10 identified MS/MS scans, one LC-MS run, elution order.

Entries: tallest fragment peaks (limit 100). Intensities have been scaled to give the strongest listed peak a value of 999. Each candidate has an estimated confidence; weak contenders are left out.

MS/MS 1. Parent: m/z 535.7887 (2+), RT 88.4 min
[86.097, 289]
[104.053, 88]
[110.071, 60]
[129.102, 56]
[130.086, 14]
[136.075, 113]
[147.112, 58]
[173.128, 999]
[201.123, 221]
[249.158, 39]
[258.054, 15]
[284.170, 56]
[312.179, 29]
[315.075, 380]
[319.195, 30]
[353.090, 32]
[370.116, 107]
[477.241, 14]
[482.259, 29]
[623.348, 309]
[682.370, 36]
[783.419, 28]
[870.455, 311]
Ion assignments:
mz,ion
147.112,y1 +K
319.195,y3 +AT
482.259,y4 +Y
682.370,y6 +SL
783.419,y7 +T
870.455,y8 +S
201.123,b2 +SL
129.102,y1-H2O
130.086,y1-NH3
173.128,a2
86.097,imm L/I
136.075,imm Y
Suggested sequence: SLSTSLYATK (very high)
Modified residues: none; Elemental formula: C47H79N11O17; Precursor mass error: -2.5 ppm; Share of listed intensity explained: 66%; Bonds covered: 6 of 9; Protein's organism: Pseudomonas putida

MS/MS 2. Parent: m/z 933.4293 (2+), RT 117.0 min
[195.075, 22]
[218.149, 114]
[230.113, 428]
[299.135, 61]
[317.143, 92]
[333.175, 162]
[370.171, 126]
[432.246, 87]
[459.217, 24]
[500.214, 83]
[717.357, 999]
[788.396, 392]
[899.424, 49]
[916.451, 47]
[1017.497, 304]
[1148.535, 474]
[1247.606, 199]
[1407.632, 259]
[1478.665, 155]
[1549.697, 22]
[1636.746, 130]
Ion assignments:
mz,ion
218.149,y2 +AK
333.175,y3 +D
432.246,y4 +V
717.357,y7 +PGM
788.396,y8 +A
916.451,y9 +Q
1017.497,y10 +T
1148.535,y11 +M
1247.606,y12 +V
1407.632,y13 +C[+57.0215]
1478.665,y14 +A
1549.697,y15 +A
1636.746,y16 +S
230.113,b2 +TQ
317.143,b3 +S
459.217,b5 +AA
899.424,y9-NH3
299.135,b3-H2O
370.171,b4-H2O
500.214,int PGMVD
Suggested sequence: TQSAAC[+57.0215]VMTQAPGMVDAK (very high)
Modified residues: carbamidomethylation on C6; Elemental formula: C75H128N22O27S3; Precursor mass error: -2.2 ppm; Share of listed intensity explained: 99%; Bonds covered: 13 of 17; Protein's organism: Pseudomonas putida

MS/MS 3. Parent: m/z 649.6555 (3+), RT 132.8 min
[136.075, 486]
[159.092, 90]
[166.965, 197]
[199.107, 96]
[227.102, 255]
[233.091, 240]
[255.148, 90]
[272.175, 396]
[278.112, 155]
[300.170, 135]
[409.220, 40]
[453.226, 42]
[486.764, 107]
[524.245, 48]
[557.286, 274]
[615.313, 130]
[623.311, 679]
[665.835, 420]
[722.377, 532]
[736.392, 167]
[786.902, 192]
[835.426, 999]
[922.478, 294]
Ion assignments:
mz,ion
486.764,y8++
615.313,y11++ +AAD
665.835,y12++ +T
722.377,y13++ +L
786.902,y14++ +E
835.426,y15++ +P
557.286,y15+++
278.112,b2 +YN
300.170,y5-NH3++
199.107,int PE-CO
227.102,int PE
136.075,imm Y
Suggested sequence: YNPELTAADLQDVDRAR (high)
Modified residues: none; Elemental formula: C82H131N25O30; Precursor mass error: -2.4 ppm; Share of listed intensity explained: 62%; Bonds covered: 6 of 16; Protein's organism: Pseudomonas putida

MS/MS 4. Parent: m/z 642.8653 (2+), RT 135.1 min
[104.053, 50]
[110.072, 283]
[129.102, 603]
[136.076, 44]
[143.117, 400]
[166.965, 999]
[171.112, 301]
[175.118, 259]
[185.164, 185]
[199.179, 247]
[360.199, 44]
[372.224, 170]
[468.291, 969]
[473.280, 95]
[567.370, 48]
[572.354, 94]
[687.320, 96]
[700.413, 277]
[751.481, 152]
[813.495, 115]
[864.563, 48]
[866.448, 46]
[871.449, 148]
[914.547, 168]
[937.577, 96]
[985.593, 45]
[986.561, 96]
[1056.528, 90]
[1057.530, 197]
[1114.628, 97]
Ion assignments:
mz,ion
175.118,y1 +R
360.199,y3 +AN
473.280,y4 +L
572.354,y5 +V
700.413,y6 +Q
813.495,y7 +L
914.547,y8 +T
985.593,y9 +A
1114.628,y10 +E
171.112,b2 +AV
143.117,a2
Suggested sequence: AVEATLQVLANR (very high)
Modified residues: none; Elemental formula: C55H97N17O18; Precursor mass error: -2.9 ppm; Share of listed intensity explained: 29%; Bonds covered: 9 of 11; Protein's organism: Pseudomonas putida

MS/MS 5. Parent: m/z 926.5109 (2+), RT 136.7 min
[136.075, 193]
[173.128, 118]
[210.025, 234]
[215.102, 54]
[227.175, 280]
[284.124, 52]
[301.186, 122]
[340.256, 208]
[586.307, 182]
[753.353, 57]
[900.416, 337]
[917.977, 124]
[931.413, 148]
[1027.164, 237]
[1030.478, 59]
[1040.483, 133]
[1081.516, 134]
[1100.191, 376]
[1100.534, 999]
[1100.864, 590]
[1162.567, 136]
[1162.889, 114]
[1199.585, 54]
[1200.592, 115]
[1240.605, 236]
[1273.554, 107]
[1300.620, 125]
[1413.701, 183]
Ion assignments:
mz,ion
1199.585,y11
1300.620,y12 +T
1413.701,y13 +L
227.175,b2 +IL
340.256,b3 +L
Suggested sequence: ILLVLTSHEQLGNTGEK (high)
Modified residues: none; Elemental formula: C81H138N22O27; Precursor mass error: -1.6 ppm; Share of listed intensity explained: 15%; Bonds covered: 5 of 16; Protein's organism: Pseudomonas putida

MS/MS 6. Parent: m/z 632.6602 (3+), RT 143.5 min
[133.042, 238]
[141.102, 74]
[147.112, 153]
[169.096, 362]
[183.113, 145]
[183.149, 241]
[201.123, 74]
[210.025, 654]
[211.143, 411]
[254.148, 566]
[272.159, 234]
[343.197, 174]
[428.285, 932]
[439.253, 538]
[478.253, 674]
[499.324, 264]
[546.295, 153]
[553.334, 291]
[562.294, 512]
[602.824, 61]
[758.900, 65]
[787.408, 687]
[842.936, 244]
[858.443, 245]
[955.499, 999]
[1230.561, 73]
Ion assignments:
mz,ion
147.112,y1 +K
428.285,y4 +PAL
499.324,y5 +A
787.408,y7 +C[+57.0215]Q
858.443,y8 +A
955.499,y9 +P
478.253,y9++
1230.561,y11 +DC[+57.0215]
201.123,b2 +IS
272.159,b3 +A
343.197,b4 +A
553.334,b6 +PL
183.113,b2-H2O
254.148,b3-H2O
141.102,int AP-CO
169.096,int AP
183.149,int PL-CO
211.143,int PL
439.253,int PLID
133.042,imm C(cam)
Suggested sequence: ISAAPLIDC[+57.0215]PAC[+57.0215]QAPALK (very high)
Modified residues: carbamidomethylation on C9 and carbamidomethylation on C12; Elemental formula: C82H138N22O25S2; Precursor mass error: -3.0 ppm; Share of listed intensity explained: 81%; Bonds covered: 11 of 17; Protein's organism: Pseudomonas putida

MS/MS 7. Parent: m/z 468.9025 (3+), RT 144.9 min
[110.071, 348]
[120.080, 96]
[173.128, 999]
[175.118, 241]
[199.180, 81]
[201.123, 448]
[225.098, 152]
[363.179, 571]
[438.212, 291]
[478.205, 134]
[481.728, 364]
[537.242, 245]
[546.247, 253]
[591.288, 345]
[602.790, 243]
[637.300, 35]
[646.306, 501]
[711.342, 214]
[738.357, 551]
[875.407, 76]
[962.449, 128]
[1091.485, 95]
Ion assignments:
mz,ion
175.118,y1 +R
363.179,y3 +GM
478.205,y4 +D
591.288,y5 +I
738.357,y6 +F
875.407,y7 +H
438.212,y7++
962.449,y8 +S
481.728,y8++
1091.485,y9 +E
546.247,y9++
602.790,y10++ +I
646.306,y11++ +S
201.123,b2 +LS
537.242,y9-H2O++
637.300,y11-H2O++
173.128,a2
225.098,int SH
110.071,imm H
120.080,imm F
Suggested sequence: LSIESHFIDGMR (very high)
Modified residues: none; Elemental formula: C61H97N17O19S; Precursor mass error: -0.8 ppm; Share of listed intensity explained: 95%; Bonds covered: 10 of 11; Protein's organism: Pseudomonas putida

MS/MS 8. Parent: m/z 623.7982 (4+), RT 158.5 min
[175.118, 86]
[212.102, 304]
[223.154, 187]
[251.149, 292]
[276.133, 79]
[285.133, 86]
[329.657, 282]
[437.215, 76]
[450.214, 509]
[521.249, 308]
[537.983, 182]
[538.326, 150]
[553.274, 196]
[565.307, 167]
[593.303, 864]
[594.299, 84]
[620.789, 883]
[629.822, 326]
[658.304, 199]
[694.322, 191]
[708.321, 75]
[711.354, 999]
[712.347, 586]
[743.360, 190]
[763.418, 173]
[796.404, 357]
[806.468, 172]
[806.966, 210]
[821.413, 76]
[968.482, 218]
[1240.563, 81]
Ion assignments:
mz,ion
175.118,y1 +R
521.249,y4 +QSM
658.304,y5 +H
329.657,y5++
1240.563,y11
620.789,y11++
694.322,y12++ +F
251.149,b2 +HL
821.413,b7
968.482,b8 +F
553.274,b9++ +H
223.154,a2
Suggested sequence: HLEQAELFHFPLDDAAHQSMR (high)
Modified residues: none; Elemental formula: C110H162N32O33S; Precursor mass error: -2.6 ppm; Share of listed intensity explained: 35%; Bonds covered: 8 of 20; Protein's organism: Pseudomonas putida

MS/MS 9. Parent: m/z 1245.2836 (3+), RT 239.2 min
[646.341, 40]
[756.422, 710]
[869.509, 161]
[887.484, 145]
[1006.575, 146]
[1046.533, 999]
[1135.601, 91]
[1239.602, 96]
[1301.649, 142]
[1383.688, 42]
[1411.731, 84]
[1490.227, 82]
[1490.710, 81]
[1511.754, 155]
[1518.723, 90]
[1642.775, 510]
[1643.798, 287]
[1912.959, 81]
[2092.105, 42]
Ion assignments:
mz,ion
756.422,y6
869.509,y7 +L
1006.575,y8 +H
1135.601,y9 +E
1411.731,y11 +YI
1046.533,y17++
1518.723,y25++
1383.688,b12
1511.754,b13 +Q
1642.775,b14 +M
1239.602,precursor-NH3+++
Suggested sequence: VLENLESQGYHLQMPPLEDEYIEHLPEELLR (high)
Modified residues: none; Elemental formula: C167H257N41O54S; Precursor mass error: -1.5 ppm; Share of listed intensity explained: 77%; Bonds covered: 9 of 30; Protein's organism: Pseudomonas putida

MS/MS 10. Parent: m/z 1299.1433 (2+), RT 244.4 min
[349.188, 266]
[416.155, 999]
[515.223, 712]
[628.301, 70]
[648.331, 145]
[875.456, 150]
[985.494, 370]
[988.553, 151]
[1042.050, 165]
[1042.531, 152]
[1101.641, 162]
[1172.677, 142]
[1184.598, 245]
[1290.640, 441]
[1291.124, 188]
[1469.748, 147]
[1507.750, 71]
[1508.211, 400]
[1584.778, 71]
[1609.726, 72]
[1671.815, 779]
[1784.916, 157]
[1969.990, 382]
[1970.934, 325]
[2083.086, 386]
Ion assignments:
mz,ion
349.188,y3 +AMK
648.331,y6 +GEL
875.456,y8 +NL
988.553,y9 +L
1101.641,y10 +L
1172.677,y11 +A
1469.748,y13 +C[+57.0215]H
1584.778,y14 +D
1671.815,y15 +S
1784.916,y16 +I
1969.990,y18 +GQ
985.494,y18++
2083.086,y19 +L
1042.050,y19++
1184.598,y21++ +WV
416.155,b3 +NDW
515.223,b4 +V
628.301,b5 +L
1609.726,b14
1290.640,precursor-NH3++
Suggested sequence: NDWVLGQISDC[+57.0215]HALLNLGELAMK (very high)
Modified residues: carbamidomethylation on C11; Elemental formula: C113H181N31O35S2; Precursor mass error: -2.2 ppm; Share of listed intensity explained: 84%; Bonds covered: 14 of 22; Protein's organism: Pseudomonas putida

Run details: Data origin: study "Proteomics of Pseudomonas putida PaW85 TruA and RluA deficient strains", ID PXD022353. Biological source: Pseudomonas putida KT2440. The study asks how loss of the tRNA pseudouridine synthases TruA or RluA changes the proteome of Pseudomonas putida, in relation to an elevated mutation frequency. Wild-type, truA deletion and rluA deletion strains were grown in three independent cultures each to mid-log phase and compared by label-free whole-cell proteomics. The sample: strain: PaW85 (KT2440 isogenic); material: whole cells; genotype: rluA deletion; medium: M9 glucose + casamino acids; time: mid-log phase. The protein sample was treated with trypsin for digestion. Instrument | LTQ Orbitrap XL.